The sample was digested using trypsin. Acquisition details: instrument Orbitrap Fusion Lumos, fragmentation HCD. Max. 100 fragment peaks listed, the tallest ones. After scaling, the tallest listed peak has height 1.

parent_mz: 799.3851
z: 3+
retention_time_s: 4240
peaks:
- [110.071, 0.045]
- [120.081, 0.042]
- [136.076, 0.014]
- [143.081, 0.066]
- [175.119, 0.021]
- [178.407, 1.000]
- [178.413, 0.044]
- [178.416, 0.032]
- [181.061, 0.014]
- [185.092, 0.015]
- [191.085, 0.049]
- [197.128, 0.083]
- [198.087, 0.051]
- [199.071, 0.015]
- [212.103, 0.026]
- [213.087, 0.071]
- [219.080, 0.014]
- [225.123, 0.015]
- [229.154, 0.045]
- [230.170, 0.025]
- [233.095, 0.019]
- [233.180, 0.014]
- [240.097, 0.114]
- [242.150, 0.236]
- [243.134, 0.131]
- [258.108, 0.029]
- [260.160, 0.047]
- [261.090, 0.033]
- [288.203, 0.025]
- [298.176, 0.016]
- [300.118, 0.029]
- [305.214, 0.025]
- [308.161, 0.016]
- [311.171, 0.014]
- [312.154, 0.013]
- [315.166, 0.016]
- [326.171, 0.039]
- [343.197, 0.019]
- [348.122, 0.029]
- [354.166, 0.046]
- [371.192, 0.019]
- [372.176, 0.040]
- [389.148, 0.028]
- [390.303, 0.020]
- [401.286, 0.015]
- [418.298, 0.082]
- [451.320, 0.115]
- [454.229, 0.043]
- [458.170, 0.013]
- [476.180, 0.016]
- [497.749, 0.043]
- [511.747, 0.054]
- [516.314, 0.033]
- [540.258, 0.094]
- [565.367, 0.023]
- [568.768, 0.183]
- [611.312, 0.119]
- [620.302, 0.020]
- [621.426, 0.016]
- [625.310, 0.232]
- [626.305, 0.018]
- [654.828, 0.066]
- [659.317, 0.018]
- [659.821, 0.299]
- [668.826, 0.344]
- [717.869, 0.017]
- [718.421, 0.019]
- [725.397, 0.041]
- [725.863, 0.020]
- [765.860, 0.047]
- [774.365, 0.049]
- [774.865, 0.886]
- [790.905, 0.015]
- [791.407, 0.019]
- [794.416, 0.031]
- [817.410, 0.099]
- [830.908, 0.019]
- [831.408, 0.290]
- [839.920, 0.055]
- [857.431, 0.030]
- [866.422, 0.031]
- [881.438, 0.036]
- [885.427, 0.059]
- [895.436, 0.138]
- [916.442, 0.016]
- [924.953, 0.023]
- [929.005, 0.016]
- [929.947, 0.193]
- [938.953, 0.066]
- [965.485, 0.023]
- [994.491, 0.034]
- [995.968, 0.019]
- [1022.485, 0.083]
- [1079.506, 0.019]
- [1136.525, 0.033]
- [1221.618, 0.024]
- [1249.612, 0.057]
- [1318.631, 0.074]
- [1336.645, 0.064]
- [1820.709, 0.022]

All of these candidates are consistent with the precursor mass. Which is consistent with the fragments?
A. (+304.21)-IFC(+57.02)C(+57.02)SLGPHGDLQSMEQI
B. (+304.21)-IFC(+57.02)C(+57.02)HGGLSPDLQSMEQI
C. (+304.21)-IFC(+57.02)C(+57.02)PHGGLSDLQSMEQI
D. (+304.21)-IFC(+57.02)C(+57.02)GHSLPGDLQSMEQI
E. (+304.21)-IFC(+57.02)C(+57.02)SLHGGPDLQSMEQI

Final answer: B, (+304.21)-IFC(+57.02)C(+57.02)HGGLSPDLQSMEQI. Matched b and y ions: 9 for A, 19 for B, 9 for C, 11 for D and 11 for E.

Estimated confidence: very high
Ion assignments: 774.865 b(11)++, 668.826 b(9)++, 659.821 b(9)-H2O++, 831.408 b(12)++, 242.150 y(2)-H2O, 625.310 b(8)++, 929.947 b(14)-H2O++, 568.768 b(7)++, 895.436 b(13)++, 243.134 y(2)-NH3, 240.097 internal-EQ-H2O, 540.258 b(6)++, 1022.485 b(5), 418.298 b(1), 1318.631 b(9)-H2O, 213.087 internal-PD, 938.953 b(14)++, 1336.645 b(9), 885.427 b(4), 1249.612 b(8), 511.747 b(5)++, 191.085 internal-SM-CO, 765.860 b(11)-H2O++, 260.160 y(2), 110.071 imm. H, 454.229 internal-PDLQ, 120.081 imm. F, 725.397 b(3), 372.176 y(3)-NH3, 326.171 internal-PDL, 994.491 a(5), 261.090 internal-ME, 1136.525 b(7), 857.431 a(4), 348.122 internal-SME, 300.118 internal-SPD, 258.108 internal-EQ, 389.148 internal-MEQ, 305.214 tag ion, 1221.618 a(8), 565.367 b(2), 390.303 a(1), 233.095 internal-ME-CO, 371.192 y(3)-H2O, 1079.506 b(6), 995.968 b(15)-NH3++, 298.176 internal-LSP, 315.166 internal-GGLS, 476.180 internal-QSME, 185.092 internal-SP, 219.080 internal-SM